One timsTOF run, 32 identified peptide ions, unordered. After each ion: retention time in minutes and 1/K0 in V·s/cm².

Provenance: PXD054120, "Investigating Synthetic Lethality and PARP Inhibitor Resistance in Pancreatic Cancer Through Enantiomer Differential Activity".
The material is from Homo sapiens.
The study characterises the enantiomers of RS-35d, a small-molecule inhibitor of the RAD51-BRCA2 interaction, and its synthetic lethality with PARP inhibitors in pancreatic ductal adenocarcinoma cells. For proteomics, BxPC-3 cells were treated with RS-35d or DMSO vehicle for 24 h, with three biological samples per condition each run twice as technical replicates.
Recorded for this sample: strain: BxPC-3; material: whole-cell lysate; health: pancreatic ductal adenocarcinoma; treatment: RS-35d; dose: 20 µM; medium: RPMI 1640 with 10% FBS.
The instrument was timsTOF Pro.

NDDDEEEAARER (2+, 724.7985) RT 12.3 min; 1/K0 = 0.982
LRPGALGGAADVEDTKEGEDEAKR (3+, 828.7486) RT 20.8 min; 1/K0 = 1.040
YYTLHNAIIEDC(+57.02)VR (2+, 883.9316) RT 32.2 min; 1/K0 = 1.108
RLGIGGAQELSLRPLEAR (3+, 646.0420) RT 33.7 min; 1/K0 = 0.943
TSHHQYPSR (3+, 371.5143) RT 6.0 min; 1/K0 = 0.720
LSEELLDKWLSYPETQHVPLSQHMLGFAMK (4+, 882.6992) RT 50.7 min; 1/K0 = 1.058
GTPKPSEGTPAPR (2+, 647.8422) RT 13.2 min; 1/K0 = 0.930
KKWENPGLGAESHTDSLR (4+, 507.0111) RT 19.9 min; 1/K0 = 0.852
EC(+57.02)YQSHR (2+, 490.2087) RT 6.7 min; 1/K0 = 0.806
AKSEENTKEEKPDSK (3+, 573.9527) RT 5.0 min; 1/K0 = 0.782
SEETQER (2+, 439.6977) RT 6.7 min; 1/K0 = 0.773
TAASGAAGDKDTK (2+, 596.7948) RT 6.0 min; 1/K0 = 0.935
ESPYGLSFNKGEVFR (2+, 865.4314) RT 34.6 min; 1/K0 = 1.097
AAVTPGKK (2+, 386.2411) RT 5.6 min; 1/K0 = 0.744
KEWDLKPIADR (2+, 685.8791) RT 24.2 min; 1/K0 = 0.967
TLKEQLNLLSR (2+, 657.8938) RT 30.1 min; 1/K0 = 0.984
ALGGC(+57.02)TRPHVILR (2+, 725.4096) RT 19.9 min; 1/K0 = 1.035
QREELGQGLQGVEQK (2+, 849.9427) RT 21.9 min; 1/K0 = 1.069
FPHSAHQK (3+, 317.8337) RT 6.2 min; 1/K0 = 0.667
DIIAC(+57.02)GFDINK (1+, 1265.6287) RT 38.3 min; 1/K0 = 1.287
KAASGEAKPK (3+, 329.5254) RT 3.6 min; 1/K0 = 0.693
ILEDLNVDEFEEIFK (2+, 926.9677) RT 57.6 min; 1/K0 = 1.128
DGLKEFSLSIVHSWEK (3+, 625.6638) RT 43.0 min; 1/K0 = 0.936
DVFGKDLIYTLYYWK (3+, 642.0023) RT 56.6 min; 1/K0 = 0.919
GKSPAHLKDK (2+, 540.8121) RT 11.2 min; 1/K0 = 0.858
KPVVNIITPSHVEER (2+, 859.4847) RT 23.9 min; 1/K0 = 1.096
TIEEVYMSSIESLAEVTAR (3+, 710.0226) RT 57.4 min; 1/K0 = 0.978
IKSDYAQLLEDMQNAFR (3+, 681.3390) RT 50.9 min; 1/K0 = 0.876
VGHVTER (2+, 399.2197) RT 7.0 min; 1/K0 = 0.767
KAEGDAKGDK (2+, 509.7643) RT 3.6 min; 1/K0 = 0.815
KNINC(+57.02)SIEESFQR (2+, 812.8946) RT 24.7 min; 1/K0 = 1.037
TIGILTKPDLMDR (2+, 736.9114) RT 35.0 min; 1/K0 = 1.035